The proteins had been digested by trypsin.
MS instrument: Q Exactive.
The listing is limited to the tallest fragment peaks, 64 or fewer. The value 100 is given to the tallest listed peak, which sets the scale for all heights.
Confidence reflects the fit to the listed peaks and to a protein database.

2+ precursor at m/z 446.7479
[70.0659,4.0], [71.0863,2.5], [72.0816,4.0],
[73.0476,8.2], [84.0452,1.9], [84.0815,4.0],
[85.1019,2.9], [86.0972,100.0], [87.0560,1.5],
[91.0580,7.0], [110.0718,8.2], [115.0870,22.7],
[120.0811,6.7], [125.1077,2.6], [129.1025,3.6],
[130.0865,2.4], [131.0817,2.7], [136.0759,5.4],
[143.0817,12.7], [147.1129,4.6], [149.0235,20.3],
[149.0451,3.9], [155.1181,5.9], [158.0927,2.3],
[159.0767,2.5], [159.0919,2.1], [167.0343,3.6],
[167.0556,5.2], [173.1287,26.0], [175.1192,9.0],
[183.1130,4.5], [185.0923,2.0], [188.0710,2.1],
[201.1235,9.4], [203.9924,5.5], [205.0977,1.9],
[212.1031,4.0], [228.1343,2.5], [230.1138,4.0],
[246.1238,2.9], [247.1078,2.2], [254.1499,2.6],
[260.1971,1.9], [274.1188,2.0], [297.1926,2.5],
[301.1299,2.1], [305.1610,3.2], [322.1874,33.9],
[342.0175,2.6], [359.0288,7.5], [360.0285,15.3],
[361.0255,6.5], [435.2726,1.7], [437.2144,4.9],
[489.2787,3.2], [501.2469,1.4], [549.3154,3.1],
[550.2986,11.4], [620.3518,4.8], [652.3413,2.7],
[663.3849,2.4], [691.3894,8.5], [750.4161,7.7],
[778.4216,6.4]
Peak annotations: 175.1192 (y1), 322.1874 (y2), 437.2144 (y3), 550.2986 (y4), 663.3849 (y5), 750.4161 (y6), 143.0817 (b2), 230.1138 (b3), 158.0927 (y1-NH3), 305.1610 (y2-NH3), 212.1031 (b3-H2O), 115.0870 (a2), 131.0817 (internal AS-CO), 159.0767 (internal AS), 173.1287 (internal SI-CO), 183.1130 (internal SI-H2O), 201.1235 (internal SI), 86.0972 (imm(L/I)), 120.0811 (imm(F))
Peptide matches: {"AASIIDFR": "firm, 99%"}
Error: -0.2 ppm; Intensity explained: 58%; Backbone bonds with an ion: 6 of 7; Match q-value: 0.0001